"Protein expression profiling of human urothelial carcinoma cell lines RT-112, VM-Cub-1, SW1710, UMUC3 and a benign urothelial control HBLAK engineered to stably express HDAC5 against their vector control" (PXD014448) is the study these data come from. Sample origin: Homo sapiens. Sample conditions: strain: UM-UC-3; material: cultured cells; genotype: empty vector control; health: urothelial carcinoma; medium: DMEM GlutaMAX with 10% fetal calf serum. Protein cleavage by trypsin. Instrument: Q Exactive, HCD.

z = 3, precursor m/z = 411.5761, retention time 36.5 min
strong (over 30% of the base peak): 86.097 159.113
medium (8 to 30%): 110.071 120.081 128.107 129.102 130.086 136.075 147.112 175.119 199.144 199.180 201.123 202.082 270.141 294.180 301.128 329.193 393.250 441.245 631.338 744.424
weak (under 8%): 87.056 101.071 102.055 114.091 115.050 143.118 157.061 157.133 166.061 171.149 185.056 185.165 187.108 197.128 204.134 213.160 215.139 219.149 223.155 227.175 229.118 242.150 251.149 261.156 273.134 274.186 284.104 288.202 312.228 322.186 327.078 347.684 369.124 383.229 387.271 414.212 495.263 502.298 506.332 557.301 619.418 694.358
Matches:
- LLQALHIDGPR | 99%
Mods: none
Elemental formula: C55H93N17O15
Explained intensity: 32%
Bonds covered: 5 of 10
From protein: Midasin (MDN1, Q9NU22)
Protein positions: 3350-3360
Order taken from the database: Q3-L5, I7-D8, G9-P10
Annotated peaks: 175.119 [y1], 329.193 [y3], 557.301 [y5], 694.358 [y6], 347.684 [y6^2+], 227.175 [b2], 495.263 [y9-NH3^2+], 199.180 [a2], 322.186 [internal ALH], 86.097 [L/I immonium], 101.071 [Q immonium], 110.071 [H immonium]